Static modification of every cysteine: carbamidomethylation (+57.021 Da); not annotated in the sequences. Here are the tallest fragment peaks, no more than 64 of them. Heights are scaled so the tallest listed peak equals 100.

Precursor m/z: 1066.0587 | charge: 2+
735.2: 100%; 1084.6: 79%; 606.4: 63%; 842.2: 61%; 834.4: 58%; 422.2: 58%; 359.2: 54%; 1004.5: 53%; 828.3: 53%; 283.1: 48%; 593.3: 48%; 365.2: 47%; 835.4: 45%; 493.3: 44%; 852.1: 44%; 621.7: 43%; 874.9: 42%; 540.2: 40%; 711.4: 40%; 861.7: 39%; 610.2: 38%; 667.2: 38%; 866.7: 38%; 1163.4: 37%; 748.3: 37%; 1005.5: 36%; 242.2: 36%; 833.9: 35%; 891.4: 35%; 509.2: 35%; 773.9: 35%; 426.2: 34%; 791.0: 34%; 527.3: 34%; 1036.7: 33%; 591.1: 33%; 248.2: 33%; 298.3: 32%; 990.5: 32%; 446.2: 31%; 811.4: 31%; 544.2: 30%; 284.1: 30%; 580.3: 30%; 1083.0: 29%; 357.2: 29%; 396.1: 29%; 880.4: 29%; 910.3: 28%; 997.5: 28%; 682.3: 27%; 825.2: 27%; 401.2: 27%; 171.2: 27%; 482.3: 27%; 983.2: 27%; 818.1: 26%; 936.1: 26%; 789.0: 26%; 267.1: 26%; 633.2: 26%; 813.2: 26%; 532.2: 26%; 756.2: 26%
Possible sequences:
1) IQATLSNQTGILGVELACDK | 99%
Mods: only the fixed ones; Mass error: +1.8 ppm; Intensity explained: 21%; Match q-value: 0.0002; Species: Trichodesmium erythraeum; Observed mass: 2130.103 Da
Fragment ions: y3 = 422.2, y4 = 493.3, y5 = 606.4, y7 = 834.4, y8 = 891.4, y9 = 1004.5, y17++ = 910.3, b2 = 242.2, b5 = 527.3, b7-NH3 = 711.4, b10-NH3 = 997.5, y9 M+1 = 1005.5

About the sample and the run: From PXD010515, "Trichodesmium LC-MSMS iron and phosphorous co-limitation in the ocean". Source species: Trichodesmium erythraeum IMS101. The proteins had been digested by trypsin. Source instrument: Orbitrap Fusion. Fragment tolerance: 0.5 m/z.